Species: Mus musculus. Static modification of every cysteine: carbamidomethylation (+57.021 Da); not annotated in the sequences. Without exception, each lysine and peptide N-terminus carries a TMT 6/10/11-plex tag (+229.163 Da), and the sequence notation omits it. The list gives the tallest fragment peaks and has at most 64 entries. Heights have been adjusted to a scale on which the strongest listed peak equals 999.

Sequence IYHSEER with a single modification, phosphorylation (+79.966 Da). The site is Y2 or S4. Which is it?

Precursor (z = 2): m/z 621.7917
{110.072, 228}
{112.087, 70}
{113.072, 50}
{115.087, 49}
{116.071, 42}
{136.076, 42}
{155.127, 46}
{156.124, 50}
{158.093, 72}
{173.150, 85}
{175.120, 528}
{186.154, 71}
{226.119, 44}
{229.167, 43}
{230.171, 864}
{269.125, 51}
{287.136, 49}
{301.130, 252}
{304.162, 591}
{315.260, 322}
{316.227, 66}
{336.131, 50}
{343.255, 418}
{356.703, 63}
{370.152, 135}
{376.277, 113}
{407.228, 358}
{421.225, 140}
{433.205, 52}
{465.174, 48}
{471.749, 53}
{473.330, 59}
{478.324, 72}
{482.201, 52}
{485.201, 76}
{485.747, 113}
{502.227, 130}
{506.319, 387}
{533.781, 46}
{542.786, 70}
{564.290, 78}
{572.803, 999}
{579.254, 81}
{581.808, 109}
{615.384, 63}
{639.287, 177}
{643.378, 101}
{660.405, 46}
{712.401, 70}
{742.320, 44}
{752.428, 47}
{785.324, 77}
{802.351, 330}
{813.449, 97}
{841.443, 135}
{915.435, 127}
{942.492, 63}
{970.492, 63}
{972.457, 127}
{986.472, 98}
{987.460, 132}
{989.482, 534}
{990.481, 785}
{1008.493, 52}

Agreement with b2 at 506.319 and b3 at 643.378 is found for S4 but not for Y2. The modification sits at S4, so the peptide is IYHS(ph)EER.

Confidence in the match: 0.99
Explained peaks: y1 (175.120); y2 (304.162); y3 (433.205); b1 (343.255); b2 (506.319); b3 (643.378); y1-NH3 (158.093); y2-NH3 (287.136); y4-H3PO4 (502.227); y5-H3PO4 (639.287); y6-H3PO4 (802.351); b4-H3PO4 (712.401); b4-H3PO4^2+ (356.703); b5-H3PO4 (841.443); b5-H3PO4^2+ (421.225); b6-H3PO4 (970.492); b6-H3PO4^2+ (485.747); a1 (315.260); a2 (478.324); a3 (615.384); parent-H3PO4^2+ (572.803); int(YH) (301.130); imm H (110.072); imm R-NH3 (112.087); imm Y (136.076); intact tag (230.171)